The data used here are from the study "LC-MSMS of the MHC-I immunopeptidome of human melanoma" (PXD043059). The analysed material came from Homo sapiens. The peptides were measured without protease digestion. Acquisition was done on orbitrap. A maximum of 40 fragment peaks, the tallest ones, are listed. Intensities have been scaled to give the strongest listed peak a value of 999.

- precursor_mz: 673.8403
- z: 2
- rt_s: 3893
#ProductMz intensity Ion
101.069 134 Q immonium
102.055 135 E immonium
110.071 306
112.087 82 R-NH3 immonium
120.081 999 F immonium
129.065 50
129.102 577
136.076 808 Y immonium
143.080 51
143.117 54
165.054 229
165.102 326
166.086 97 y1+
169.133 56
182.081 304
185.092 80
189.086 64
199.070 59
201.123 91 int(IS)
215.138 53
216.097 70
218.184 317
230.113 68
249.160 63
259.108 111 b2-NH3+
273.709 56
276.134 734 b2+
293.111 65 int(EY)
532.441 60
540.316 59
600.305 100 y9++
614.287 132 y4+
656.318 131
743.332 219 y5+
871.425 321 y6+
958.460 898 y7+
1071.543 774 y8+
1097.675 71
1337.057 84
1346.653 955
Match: FQISKEYERF
Conf.: 0.99
Other contenders: none
Modifications: none | Molecular formula: C63H91N15O18 | Precursor mass error: -0.4 ppm | Matched intensity: 58% | Bond coverage: 7 of 9 | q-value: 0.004 | Neutral mass: 1345.666 Da